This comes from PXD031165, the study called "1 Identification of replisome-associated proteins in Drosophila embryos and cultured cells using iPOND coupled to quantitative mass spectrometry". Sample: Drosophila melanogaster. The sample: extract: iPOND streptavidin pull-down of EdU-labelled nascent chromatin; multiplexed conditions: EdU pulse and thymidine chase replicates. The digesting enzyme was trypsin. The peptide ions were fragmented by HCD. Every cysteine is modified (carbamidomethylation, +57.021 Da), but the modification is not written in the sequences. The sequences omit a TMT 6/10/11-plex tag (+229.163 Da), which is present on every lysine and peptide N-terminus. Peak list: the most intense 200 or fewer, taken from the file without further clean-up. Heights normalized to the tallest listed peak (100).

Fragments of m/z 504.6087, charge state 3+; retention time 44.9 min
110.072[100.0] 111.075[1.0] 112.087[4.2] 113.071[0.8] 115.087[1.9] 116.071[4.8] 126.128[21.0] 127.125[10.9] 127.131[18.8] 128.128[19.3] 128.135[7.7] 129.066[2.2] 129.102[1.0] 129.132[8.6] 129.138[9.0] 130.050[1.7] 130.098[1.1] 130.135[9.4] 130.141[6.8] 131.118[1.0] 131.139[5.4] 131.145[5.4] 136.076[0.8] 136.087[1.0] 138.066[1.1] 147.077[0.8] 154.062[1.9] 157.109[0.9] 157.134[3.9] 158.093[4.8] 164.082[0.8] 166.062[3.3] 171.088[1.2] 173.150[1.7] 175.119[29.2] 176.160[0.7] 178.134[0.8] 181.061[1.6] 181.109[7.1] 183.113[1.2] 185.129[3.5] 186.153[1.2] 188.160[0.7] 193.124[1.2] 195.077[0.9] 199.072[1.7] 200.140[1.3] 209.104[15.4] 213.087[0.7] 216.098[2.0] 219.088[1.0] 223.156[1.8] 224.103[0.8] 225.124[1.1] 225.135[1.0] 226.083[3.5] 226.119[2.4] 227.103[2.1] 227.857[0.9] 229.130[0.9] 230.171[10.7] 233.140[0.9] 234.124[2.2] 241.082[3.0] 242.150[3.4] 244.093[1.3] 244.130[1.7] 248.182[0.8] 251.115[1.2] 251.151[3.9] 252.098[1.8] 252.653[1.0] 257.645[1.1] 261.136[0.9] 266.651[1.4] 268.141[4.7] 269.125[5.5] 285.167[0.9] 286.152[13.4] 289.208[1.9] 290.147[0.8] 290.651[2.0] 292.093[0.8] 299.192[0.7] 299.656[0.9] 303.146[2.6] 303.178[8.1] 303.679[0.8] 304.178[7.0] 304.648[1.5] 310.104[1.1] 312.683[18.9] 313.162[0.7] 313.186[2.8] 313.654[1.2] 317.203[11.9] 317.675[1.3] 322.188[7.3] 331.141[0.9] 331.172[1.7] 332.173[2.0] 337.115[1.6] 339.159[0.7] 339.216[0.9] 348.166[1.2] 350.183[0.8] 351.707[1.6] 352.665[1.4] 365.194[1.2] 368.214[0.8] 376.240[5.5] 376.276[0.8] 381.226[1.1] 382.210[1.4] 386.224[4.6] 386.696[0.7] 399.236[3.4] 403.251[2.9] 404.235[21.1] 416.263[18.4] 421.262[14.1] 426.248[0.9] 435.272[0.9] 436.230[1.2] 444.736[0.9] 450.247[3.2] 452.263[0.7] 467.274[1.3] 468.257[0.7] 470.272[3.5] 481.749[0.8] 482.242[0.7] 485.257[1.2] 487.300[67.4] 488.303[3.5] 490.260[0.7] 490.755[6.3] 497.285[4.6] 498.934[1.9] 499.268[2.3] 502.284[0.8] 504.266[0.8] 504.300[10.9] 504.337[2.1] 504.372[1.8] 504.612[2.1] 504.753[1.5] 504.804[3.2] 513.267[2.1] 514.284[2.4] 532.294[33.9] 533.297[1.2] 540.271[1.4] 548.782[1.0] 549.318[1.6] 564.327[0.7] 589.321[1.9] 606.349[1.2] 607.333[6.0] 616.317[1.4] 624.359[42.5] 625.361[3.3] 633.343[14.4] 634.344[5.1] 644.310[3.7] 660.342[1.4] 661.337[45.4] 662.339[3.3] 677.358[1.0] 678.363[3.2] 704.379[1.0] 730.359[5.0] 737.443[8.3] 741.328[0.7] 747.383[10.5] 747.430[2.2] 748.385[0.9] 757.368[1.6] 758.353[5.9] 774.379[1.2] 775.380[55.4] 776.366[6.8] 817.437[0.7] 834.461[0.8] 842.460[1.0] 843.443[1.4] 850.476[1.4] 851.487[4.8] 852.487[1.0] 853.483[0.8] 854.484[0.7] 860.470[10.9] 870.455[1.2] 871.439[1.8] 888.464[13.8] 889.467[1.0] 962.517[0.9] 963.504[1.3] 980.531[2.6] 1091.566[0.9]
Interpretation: SSQENLHALQR
Probability: 99%
Modified residues: only the fixed ones; Precursor mass error: -0.8 ppm; Protein match: ATP-dependent helicase brm (brm, P25439); Residues: 133-143; Organism: Drosophila melanogaster; Observed mass: 1510.804 Da
Interpreted peaks:
y1	175.12
y2	303.18
y3	416.26
y4	487.30
y5	624.36
y5++	312.68
y6	737.44
y7	851.49
y7++	426.25
y8	980.53
b1	317.20
b2	404.24
b3	532.29
b4	661.34
b5	775.38
b6	888.46
b7++	513.27
b8++	548.78
y1-H2O	157.11
y1-NH3	158.09
y2-H2O	285.17
y2-NH3	286.15
y3-NH3	399.24
y4-NH3	470.27
y5-NH3	607.33
y7-NH3	834.46
y8-H2O	962.52
y8-NH3	963.50
y9-NH3	1091.57
b2-H2O	386.22
b3-H2O	514.28
b4-NH3	644.31
b5-H2O	757.37
b5-NH3	758.35
b6-H2O	870.46
b6-NH3	871.44
b8-NH3++	540.27
a1	289.21
a2	376.24
a4	633.34
a5	747.38
a6	860.47
precursor-NH3+++	498.93
precursor+++	504.61
internal AL-CO	157.13
internal HA-CO	181.11
internal AL	185.13
internal HA	209.10
internal SQ	216.10
internal LH-CO	223.16
internal EN-H2O	226.08
internal LQ	242.15
internal EN	244.09
internal LH	251.15
internal ALQ	313.19
internal LHA	322.19
internal NLH	365.19
internal LHAL	435.27
internal NLHA	436.23
internal HALQ	450.25
H immonium	110.07
R-NH3 immonium	112.09
tag ion	230.17
tag reporter	126.13
tag reporter	127.13
tag reporter	127.13
tag reporter	128.13
tag reporter	128.14
tag reporter	129.13
tag reporter	129.14
tag reporter	130.14
tag reporter	130.14
tag reporter	131.14
tag reporter	131.15
H immonium isotope	111.08
y4 isotope	488.30
precursor-NH3+++ isotope	499.27
b3 isotope	533.30
y5 isotope	625.36
a4 isotope	634.34
b4 isotope	662.34
a5 isotope	748.39
y7 isotope	852.49
y7 2nd isotope	853.48
y7 3rd isotope	854.48
b6 isotope	889.47